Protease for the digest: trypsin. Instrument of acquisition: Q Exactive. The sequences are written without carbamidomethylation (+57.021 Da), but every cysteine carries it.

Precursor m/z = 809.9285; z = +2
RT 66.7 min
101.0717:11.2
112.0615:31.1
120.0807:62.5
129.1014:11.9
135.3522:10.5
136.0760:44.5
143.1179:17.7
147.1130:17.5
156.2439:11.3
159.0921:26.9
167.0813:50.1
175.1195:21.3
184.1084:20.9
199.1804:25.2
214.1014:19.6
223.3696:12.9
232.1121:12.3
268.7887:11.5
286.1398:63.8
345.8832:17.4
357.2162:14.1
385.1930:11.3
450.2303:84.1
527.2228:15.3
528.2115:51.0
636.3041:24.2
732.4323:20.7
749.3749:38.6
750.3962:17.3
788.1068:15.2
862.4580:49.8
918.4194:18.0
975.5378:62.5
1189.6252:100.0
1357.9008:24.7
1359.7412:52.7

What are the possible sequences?
1. QMGLDVLLLADSTSR	99%

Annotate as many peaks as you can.
101.0717 a1 | 175.1195 y1 | 232.1121 a2 | 286.1398 internal GLD | 450.2303 y4 | 527.2228 b5-H2O | 528.2115 b5-NH3 | 636.3041 y6 | 749.3749 y7 | 862.4580 y8 | 975.5378 y9 | 1189.6252 y11 | 1359.7412 y13

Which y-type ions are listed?
y1, y4, y6, y7, y8, y9, y11 and y13.

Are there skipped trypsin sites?
None.

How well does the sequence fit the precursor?
Using the theoretical m/z of 809.9271, one obtains an error of +1.8 ppm.